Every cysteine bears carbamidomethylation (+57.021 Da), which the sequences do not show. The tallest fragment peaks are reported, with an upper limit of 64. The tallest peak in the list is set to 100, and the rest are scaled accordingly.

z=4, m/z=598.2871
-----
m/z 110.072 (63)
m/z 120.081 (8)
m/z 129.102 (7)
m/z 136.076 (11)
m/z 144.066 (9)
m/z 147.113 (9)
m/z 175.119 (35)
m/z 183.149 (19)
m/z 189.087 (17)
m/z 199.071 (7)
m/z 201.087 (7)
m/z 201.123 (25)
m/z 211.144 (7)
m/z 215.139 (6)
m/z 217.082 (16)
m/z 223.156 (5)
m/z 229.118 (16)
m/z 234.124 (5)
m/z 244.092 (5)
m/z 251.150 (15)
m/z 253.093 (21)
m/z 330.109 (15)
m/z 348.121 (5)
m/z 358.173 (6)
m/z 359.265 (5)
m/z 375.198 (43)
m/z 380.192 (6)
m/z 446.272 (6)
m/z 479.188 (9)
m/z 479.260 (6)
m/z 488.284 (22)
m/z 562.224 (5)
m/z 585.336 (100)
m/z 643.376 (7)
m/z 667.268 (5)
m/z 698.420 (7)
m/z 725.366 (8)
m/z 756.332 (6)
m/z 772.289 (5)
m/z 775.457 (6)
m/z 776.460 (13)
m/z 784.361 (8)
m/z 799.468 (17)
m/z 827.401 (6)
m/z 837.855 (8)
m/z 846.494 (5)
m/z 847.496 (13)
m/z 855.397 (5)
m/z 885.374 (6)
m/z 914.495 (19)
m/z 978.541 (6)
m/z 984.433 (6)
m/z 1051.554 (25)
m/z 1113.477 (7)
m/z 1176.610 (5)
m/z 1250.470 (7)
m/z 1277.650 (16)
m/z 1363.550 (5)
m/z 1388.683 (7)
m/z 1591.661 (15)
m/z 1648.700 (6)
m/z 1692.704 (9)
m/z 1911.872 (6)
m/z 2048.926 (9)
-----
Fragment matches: y1 +R 175.12 | y3 +AE 375.20 | y4 +I 488.28 | y5 +P 585.34 | y6 +L 698.42 | y7 +T 799.47 | y8 +D 914.50 | y9 +H 1051.55 | y11 +PE 1277.65 | y16 1911.87 | y17 +H 2048.93 | b2 +VE 229.12 | b4 +LH 479.26 | b6 +DW(+3.99) 784.36 | b7 +A 855.40 | b9 +EE 1113.48 | b13 1591.66 | b14 +T 1692.70 | y3-NH3 358.17 | y12-H2O 1388.68 | b14-H2O 2+ 837.86 | a2 201.12 | a7 827.40 | LP-CO internal 183.15 | DT-CO internal 189.09 | DT-H2O internal 199.07 | AE internal 201.09 | LP internal 211.14 | TL internal 215.14 | DT internal 217.08 | LH-CO internal 223.16 | LH internal 251.15 | HD internal 253.09 | ELH internal 380.19 | PEHD internal 479.19 | H immonium 110.07
Leading candidate: VELHDW(+3.99)AEEPEHDTLPIAER
Reliability: fairly high, 85%
Could also be: -
Mods: oxidation to kynurenine on W6
Molecular formula: C104H156N28O37
Theoretical neutral mass: 2389.1186 Da
Precursor mass error: +0.3 ppm
Share of listed intensity explained: 76%
Bonds covered: 14 of 19
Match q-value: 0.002

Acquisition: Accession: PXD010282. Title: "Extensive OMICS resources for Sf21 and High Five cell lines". The study covers Spodoptera frugiperda and Trichoplusia ni. Recorded for this sample: strain: Sf21; material: cells; extract: tryptic peptides, high pH reversed-phase prefractionated; method: MaxQuant Andromeda peak list, HCD FTMS. Digest: trypsin. These are deconvoluted peaks, so an ion of higher charge, the precursor included, can appear at its 1+ m/z.